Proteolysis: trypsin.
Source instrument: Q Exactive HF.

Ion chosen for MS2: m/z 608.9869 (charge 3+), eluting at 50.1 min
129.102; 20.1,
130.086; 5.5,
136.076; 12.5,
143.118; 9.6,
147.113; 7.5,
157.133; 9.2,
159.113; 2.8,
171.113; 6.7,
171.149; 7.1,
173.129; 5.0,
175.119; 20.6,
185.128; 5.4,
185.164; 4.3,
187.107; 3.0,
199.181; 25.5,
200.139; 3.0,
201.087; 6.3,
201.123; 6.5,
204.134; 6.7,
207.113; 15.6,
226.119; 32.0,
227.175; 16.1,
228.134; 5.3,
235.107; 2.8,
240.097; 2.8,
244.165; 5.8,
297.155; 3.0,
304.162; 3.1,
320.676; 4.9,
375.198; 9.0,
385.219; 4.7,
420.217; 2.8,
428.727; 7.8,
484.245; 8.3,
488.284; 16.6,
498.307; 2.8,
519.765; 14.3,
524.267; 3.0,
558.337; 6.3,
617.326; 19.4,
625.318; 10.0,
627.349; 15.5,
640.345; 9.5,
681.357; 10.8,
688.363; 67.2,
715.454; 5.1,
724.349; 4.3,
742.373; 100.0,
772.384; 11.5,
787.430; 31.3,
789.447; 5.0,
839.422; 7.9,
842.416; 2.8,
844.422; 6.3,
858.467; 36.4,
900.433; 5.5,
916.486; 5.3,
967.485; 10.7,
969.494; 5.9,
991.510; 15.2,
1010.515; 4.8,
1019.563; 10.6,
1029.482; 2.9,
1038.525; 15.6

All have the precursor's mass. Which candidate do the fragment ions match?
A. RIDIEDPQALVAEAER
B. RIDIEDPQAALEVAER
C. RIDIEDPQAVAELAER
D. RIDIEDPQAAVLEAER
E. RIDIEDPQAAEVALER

Candidate C, RIDIEDPQAVAELAER. Ion matches (b and y): 15 for A, 15 for B, 18 for C, 16 for D and 15 for E.

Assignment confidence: 0.99
Peak assignments: 742.373 -> b6+, 688.363 -> y6+, 858.467 -> y8+, 226.119 -> int. PQ, 787.430 -> y7+, 175.119 -> y1+, 617.326 -> y5+, 488.284 -> y4+, 1038.525 -> b9+, 627.349 -> b5+, 519.765 -> b9++, 967.485 -> b8+, 143.118 -> int. AV-CO, 157.133 -> int. LA-CO, 375.198 -> y3+, 484.245 -> b8++, 839.422 -> b7+, 171.113 -> int. AV, 201.087 -> int. AE, 969.494 -> y9-NH3+, 185.128 -> int. LA, 385.219 -> b3+, 304.162 -> y2+, 297.155 -> int. PQA, 498.307 -> b4+, 420.217 -> b7++